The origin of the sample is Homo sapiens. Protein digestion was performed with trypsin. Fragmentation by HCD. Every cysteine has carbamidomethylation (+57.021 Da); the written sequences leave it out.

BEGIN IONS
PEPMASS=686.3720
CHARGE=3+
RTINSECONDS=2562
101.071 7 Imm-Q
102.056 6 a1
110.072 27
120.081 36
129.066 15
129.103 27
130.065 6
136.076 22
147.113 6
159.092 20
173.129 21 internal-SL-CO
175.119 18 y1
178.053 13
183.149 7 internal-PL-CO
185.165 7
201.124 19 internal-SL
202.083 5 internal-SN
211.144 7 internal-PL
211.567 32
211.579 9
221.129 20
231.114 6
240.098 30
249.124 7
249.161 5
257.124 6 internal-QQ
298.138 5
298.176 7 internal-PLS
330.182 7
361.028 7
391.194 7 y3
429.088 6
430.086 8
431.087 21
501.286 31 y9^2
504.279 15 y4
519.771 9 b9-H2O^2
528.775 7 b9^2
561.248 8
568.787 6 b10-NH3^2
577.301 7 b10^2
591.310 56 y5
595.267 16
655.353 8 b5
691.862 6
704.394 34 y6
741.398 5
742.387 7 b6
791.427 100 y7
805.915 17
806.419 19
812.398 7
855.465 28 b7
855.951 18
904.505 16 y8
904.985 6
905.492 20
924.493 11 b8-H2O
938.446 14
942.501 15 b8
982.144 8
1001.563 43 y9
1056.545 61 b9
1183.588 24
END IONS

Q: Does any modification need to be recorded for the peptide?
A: No.

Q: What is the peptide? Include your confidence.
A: ERIQQSLSNPLSISLTDR
Confidence in the match: very high

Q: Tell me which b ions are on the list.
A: b5, b6, b7, b8, b9 and b10.